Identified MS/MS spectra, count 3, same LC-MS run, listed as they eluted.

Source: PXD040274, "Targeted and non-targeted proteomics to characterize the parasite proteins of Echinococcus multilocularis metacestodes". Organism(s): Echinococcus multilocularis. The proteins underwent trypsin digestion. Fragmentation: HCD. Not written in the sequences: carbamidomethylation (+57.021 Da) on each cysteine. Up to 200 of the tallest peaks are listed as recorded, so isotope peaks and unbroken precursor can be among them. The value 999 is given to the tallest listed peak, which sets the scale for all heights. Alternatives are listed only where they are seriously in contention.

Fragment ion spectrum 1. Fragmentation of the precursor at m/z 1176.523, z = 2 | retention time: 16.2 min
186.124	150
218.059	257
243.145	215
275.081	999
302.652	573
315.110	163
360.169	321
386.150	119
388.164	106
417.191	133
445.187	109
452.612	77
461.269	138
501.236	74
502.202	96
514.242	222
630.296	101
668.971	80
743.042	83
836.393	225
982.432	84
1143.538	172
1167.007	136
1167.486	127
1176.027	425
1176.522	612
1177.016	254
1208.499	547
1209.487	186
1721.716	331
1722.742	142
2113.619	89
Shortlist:
#1 CGGIGGKPGCAKPCDTCNGTGVK as its M+1 isotope (90%)
Chemical formula: C92H155N31O33S4 | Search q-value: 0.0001 | Residues whose order the peaks leave open: C1-G2, P8-K12, P13-D15, T16-N18, G19-K23
Fragment ions: int. GK 186.124, b2 218.059, int. GGK 243.145, b3 275.081, int. PGC 315.110, a4 360.169, int. PGCA 386.150, b4 388.164, a5 417.191, b5 445.187, y5 461.269, b6 502.202, int. PGCAK 514.242, b7 630.296, y8 836.393, y19^2 982.432, b12 1143.538, prec-H2O^2 1167.007, prec-NH3^2 1167.486, y11 1208.499, y16 1721.716

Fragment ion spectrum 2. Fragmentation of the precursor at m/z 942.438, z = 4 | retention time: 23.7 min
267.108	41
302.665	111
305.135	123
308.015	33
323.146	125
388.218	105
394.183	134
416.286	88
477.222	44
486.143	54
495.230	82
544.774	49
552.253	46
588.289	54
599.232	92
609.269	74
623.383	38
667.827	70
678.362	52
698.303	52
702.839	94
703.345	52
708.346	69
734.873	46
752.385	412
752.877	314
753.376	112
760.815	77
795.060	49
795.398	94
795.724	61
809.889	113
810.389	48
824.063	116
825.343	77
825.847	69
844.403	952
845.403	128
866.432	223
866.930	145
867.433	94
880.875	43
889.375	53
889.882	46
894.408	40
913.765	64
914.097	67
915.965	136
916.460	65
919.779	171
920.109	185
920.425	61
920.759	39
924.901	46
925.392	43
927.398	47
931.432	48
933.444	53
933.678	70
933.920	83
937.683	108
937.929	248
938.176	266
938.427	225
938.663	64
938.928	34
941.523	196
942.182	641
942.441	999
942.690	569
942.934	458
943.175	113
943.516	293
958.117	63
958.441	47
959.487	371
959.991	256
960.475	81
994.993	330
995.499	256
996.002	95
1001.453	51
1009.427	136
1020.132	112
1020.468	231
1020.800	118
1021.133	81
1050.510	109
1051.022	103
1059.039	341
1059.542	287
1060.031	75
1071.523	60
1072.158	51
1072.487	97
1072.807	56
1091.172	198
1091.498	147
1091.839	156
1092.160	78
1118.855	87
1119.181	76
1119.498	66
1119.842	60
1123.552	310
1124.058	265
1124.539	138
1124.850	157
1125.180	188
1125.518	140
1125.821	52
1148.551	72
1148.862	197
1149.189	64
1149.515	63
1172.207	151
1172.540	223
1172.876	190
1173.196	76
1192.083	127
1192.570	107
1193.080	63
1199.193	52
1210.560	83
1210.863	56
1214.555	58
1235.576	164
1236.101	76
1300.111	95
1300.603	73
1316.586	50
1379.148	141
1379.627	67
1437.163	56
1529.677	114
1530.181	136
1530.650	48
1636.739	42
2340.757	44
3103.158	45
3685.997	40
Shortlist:
#1 HNAATGGVGEN(deam)GTESHEQASVLDVAGTSPSRPSSGSASR as its M+1 isotope (90%)
Chemical formula: C150H241N51O63 | Residues whose order the peaks leave open: H1-N2, G9-E10, G12-T13, A25-T27, P29-R39
Fragment ions: int. HE 267.108, b7^2 305.135, b3 323.146, b4 394.183, b5-H2O 477.222, b5 495.230, y11^2 544.774, b6 552.253, y12^2 588.289, b7 609.269, y15^2 702.839, y15^2 M+1 703.345, b8 708.346, y16^2 752.385, b16^2 760.815, y24^3 795.060, y24^3 M+1 795.398, y17^2 809.889, y17^2 M+1 810.389, y25^3 824.063, b17^2 825.343, b17^2 M+1 825.847, y18^2 866.432, y18^2 M+1 866.930, y18^2 M+2 867.433, b18-NH3^2 880.875, b18^2 889.375, b18^2 M+1 889.882, b10 894.408, y19^2 915.965, y19^2 M+1 916.460, y28^3 919.779, y28^3 M+1 920.109, b19^2 924.901, prec-H2O^4 937.683, prec-NH3^4 937.929, prec-NH3^4 M+1 938.176, prec-NH3^4 M+2 938.427, prec^4 942.182, prec^4 M+1 942.441, prec^4 M+2 942.690, prec^4 M+3 942.934, y29^3 958.117, y20^2 959.487, y20^2 M+1 959.991, y21^2 994.993, y21^2 M+1 995.499, y21^2 M+2 996.002, b11 1009.427, y31^3 1020.132, y31^3 M+1 1020.468, y31^3 M+2 1020.800, y31^3 M+3 1021.133, y22-NH3^2 1050.510, y22^2 1059.039, y22^2 M+1 1059.542, y11-NH3 1071.523, y33^3 1072.158, y33^3 M+1 1072.487, y34^3 1091.172, y34^3 M+1 1091.498, y34^3 M+2 1091.839, y23^2 1123.552, y23^2 M+1 1124.058, y35^3 1124.850, y35^3 M+1 1125.180, y35^3 M+2 1125.518, y36^3 1148.551, y37^3 1172.207, y37^3 M+1 1172.540, y37^3 M+2 1172.876, y24^2 1192.083, y25^2 1235.576, y26^2 1300.111, y26^2 M+1 1300.603, y28^2 1379.148, b29-NH3^2 1379.627, y31^2 1529.677, y31^2 M+1 1530.181, b34-NH3^2 1636.739

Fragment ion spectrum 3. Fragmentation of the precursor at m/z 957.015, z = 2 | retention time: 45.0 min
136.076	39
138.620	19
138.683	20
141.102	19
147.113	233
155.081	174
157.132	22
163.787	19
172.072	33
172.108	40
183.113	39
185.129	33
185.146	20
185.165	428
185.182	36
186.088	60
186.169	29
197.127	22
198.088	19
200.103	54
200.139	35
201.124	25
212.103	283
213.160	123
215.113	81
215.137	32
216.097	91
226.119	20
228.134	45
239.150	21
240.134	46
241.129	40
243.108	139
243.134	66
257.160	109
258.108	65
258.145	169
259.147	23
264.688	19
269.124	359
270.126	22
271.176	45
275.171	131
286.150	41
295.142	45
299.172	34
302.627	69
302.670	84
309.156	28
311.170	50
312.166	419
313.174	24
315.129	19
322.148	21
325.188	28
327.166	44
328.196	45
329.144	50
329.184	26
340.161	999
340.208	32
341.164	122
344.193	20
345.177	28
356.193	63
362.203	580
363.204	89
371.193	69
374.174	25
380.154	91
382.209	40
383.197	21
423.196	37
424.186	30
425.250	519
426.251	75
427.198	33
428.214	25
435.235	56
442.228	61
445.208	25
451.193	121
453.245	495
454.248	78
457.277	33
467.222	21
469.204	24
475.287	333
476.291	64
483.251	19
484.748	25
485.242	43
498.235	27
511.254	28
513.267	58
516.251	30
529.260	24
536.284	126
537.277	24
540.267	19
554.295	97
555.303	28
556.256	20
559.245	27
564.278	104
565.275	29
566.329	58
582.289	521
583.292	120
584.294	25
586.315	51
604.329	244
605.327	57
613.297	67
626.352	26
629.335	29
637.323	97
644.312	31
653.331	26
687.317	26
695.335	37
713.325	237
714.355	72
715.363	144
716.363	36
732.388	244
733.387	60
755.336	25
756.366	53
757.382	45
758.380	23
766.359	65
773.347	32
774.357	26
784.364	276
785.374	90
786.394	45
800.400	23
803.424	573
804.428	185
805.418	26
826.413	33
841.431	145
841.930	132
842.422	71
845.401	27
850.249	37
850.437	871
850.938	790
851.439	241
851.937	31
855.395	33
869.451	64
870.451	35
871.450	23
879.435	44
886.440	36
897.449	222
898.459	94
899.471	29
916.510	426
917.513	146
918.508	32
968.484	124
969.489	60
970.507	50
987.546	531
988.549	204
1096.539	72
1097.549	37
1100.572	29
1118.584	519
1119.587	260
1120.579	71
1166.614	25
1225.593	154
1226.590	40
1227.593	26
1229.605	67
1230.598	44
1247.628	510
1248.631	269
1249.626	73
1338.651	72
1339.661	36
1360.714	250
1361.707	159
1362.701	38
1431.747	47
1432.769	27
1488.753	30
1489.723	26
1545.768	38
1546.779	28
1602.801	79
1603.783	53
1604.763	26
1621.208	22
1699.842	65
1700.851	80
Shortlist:
#1 LVPGGGALEMALAQELSQK as its M+1 isotope (99%)
Chemical formula: C83H142N22O27S | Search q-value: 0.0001 | Residues whose order the peaks leave open: L1-V2
Fragment ions: y1 147.113, int. PG 155.081, int. AL-CO 157.132, int. GGG 172.072, int. AQ-CO 172.108, int. LS-H2O 183.113, int. AL 185.129, a2 185.165, int. GGA 186.088, a2 M+1 186.169, int. VP 197.127, int. SQ-H2O 198.088, int. AQ 200.103, int. LS 201.124, int. PGG 212.103, b2 213.160, int. LE-CO 215.137, int. SQ 216.097, int. GGGA 243.108, int. LE 243.134, y2-H2O 257.160, int. QE 258.108, y2-NH3 258.145, y2-NH3 M+1 259.147, int. PGGG 269.124, int. PGGG M+1 270.126, y2 275.171, int. GGAL 299.172, int. VPGG 311.170, int. AQE 329.144, int. LSQ 329.184, int. PGGGA 340.161, int. PGGGA M+1 341.164, y3-H2O 344.193, y3-NH3 345.177, y3 362.203, y3 M+1 363.204, int. QEL 371.193, int. LEM 374.174, int. LAQE 442.228, int. ALEM 445.208, int. PGGGAL 453.245, int. PGGGAL M+1 454.248, y4-H2O 457.277, y4 475.287, y4 M+1 476.291, y5-H2O 586.315, y5 604.329, y5 M+1 605.327, y6-NH3 715.363, y6-NH3 M+1 716.363, y6 732.388, y6 M+1 733.387, y7-NH3 786.394, y7 803.424, y7 M+1 804.428, y17-H2O^2 841.431, y17-H2O^2 M+1 841.930, y17^2 850.437, y17^2 M+1 850.938, y17^2 M+2 851.439, y17^2 M+3 851.937, y8 916.510, y8 M+1 917.513, y9 987.546, y9 M+1 988.549, y10-H2O 1100.572, y10 1118.584, y10 M+1 1119.587, y11 1247.628, y11 M+1 1248.631, y11 M+2 1249.626, y12 1360.714, y12 M+1 1361.707, y12 M+2 1362.701, y13 1431.747, y16 1602.801